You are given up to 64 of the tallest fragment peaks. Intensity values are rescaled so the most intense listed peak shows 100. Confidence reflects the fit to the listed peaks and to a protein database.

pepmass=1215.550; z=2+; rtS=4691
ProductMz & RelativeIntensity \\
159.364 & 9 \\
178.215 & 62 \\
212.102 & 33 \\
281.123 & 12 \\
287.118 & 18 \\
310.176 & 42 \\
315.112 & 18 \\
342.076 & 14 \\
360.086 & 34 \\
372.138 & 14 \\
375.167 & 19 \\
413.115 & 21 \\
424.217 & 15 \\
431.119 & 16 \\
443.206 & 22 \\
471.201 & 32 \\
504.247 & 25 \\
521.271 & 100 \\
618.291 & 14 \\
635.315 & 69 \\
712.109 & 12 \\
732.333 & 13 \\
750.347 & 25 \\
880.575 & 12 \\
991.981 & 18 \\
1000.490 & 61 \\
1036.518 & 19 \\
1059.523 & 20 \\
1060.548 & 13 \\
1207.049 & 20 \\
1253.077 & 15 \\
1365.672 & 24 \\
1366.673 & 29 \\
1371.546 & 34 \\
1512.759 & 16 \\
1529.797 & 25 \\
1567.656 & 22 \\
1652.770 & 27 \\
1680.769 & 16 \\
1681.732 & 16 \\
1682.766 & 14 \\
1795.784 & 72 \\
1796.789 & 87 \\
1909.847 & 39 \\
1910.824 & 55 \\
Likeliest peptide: C(+39.99)ESAPGC(+57.02)GVWQRPVIDNPNYK - likely, 70%
Peak identities:
212.102 internal NP
310.176 y2
315.112 internal PGC(+57.02)
342.076 b3-H2O
360.086 b3
375.167 internal PNY
413.115 b4-H2O
424.217 y3
431.119 b4
471.201 internal PGC(+57.02)GV
504.247 y4-NH3
521.271 y4
618.291 y5-NH3
635.315 y5
732.333 y6-H2O
750.347 y6
991.981 y17-NH3++
1000.490 y17++
1207.049 parent-NH3++
1371.546 b12
1512.759 y12-NH3
1529.797 y12
1567.656 b14
1652.770 a15
1680.769 b15
1795.784 b16
1796.789 b16 isotope
1909.847 b17

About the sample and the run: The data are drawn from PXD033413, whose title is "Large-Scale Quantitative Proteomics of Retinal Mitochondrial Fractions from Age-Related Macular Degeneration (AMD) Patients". Species sampled: Homo sapiens. Recorded for this sample: material: retinal pigment epithelium, organelle-enriched fraction; clinical group: no AMD (Minnesota Grading System stage 1). The proteins had been digested by trypsin. MS instrument: Orbitrap Fusion Lumos.